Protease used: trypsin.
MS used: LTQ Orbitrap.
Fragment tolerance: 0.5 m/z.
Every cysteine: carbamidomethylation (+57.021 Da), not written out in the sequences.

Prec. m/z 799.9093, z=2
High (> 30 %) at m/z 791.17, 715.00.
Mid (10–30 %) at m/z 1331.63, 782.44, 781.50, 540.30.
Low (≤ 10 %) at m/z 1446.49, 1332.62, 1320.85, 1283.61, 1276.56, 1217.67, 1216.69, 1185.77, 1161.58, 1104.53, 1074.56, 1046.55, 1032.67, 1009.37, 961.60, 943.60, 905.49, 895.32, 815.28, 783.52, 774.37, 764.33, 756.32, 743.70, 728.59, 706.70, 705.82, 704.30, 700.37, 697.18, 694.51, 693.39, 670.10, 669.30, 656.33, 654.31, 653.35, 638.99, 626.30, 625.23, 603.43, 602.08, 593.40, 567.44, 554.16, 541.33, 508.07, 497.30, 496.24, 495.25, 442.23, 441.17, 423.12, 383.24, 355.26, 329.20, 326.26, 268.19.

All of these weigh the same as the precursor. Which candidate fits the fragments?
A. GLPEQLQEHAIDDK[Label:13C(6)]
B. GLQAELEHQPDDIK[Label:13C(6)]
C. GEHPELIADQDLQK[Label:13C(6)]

Answer: A, GLPEQLQEHAIDDK[Label:13C(6)]. Series b and y, matched ions: 14 for A, 4 for B and 3 for C.

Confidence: 99%
Ions assigned:
383.24 → y3
496.24 → y4
497.30 → a5
567.44 → y5
704.30 → y6
705.82 → y12-18^2+
715.00 → y12^2+
791.17 → parent-18^2+
895.32 → b8
961.60 → y8
1074.56 → y9
1216.69 → b11
1217.67 → b11 M+1
1331.63 → y11 or b12